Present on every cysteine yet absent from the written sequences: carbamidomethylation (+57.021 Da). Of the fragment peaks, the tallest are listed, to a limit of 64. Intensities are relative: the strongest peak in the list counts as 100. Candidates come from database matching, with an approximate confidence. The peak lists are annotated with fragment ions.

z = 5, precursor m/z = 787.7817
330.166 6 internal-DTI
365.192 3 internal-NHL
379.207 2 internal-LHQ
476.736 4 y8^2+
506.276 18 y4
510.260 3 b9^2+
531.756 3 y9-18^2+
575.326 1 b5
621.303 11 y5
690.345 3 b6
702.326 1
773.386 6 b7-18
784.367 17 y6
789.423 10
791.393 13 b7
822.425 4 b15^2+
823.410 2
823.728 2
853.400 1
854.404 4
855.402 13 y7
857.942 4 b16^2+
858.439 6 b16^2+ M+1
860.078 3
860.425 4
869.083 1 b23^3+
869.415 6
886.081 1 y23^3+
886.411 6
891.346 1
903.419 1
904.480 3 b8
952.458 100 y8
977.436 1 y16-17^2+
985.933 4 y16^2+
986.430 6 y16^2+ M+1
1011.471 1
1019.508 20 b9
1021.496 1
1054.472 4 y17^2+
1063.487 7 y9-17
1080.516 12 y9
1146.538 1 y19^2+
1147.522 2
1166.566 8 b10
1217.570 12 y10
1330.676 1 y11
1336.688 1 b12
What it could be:
- FGLKEDTIDFIGHAVALHCNDNHLHQPAYDTVMR (prob. 0.99)
Modified residues: only the fixed ones
Error: +1.1 ppm
Explained intensity: 87%
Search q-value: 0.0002
Measured neutral mass: 3933.872 Da
Order not shown by the fragments: F1-E5, H13-V15, C19-H23, T31-R34

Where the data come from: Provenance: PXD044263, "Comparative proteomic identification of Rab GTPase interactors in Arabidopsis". Sample organism: Arabidopsis thaliana. Recorded for this sample: strain: Col-0; material: roots; treatment: naphthyl acetic acid; dose: 5 µM; time: 3 days after treatment (17 days growth); medium: 0.3x Murashige and Skoog, 1% sucrose, liquid; extract: anti-GFP co-immunoprecipitation of crosslinked microsomes. Proteolytic enzyme: trypsin. The experiment used Q Exactive as its mass spectrometer.